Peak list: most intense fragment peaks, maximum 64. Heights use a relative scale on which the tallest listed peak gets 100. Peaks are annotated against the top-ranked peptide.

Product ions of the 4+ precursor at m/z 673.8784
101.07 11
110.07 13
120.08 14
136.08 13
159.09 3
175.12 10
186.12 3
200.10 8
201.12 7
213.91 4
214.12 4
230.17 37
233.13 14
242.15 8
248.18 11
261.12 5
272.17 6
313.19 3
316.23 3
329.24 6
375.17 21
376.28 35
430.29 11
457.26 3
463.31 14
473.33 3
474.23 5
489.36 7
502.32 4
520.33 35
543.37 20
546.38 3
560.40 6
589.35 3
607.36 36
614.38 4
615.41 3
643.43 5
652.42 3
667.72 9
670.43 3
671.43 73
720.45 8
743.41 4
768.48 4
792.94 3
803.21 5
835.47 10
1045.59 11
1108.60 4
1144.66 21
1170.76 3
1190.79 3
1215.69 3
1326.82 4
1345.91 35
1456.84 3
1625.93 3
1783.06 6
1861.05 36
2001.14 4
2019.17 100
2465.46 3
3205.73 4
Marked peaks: 376.28 -> y(1) | 463.31 -> y(2) | 520.33 -> y(3) | 607.36 -> y(4) | 720.45 -> y(5) | 835.47 -> y(6) | 1108.60 -> y(9) | 329.24 -> b(1) | 430.29 -> b(2) | 543.37 -> b(3) | 671.43 -> b(4) | 768.48 -> b(5) | 1045.59 -> b(7) | 1144.66 -> b(8) | 1215.69 -> b(9) | 1456.84 -> b(11) | 502.32 -> y(3)-H2O | 589.35 -> y(4)-H2O | 643.43 -> a(4) | 186.12 -> internal-NV-CO | 200.10 -> internal-AQ | 201.12 -> internal-LS | 214.12 -> internal-NV | 233.13 -> internal-PY-CO | 242.15 -> internal-LQ | 261.12 -> internal-PY | 313.19 -> internal-AQL | 375.17 -> internal-PYN | 474.23 -> internal-PYNV | 101.07 -> immonium Q | 136.08 -> immonium Y | 230.17 -> whole tag
Possible identities: {"(+229.16)-VTLQPYNVAQLQSSVDLSGSK(+229.16)": "firm"}
Modified residues: a TMT 6/10/11-plex tag on the N-terminus and a TMT 6/10/11-plex tag on K21
Calculated monoisotopic mass: 2691.4849 Da
Bonds covered: 16 of 20
Source protein: IgGFc-binding protein (FCGBP, Q9Y6R7)
Protein's organism: Homo sapiens
Observed mass: 2691.484 Da

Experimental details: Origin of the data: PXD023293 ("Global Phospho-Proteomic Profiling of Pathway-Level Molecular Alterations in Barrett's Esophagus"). The sample derives from Homo sapiens. Experimental condition: material: esophageal biopsy; multiplexed: Barrett's esophagus, paired adjacent normal and non-Barrett's control biopsies. Digested with trypsin. Analysis was carried out on Q Exactive HF-X. Multiply charged fragments may be listed at their singly charged m/z, since the data were charge-deconvoluted.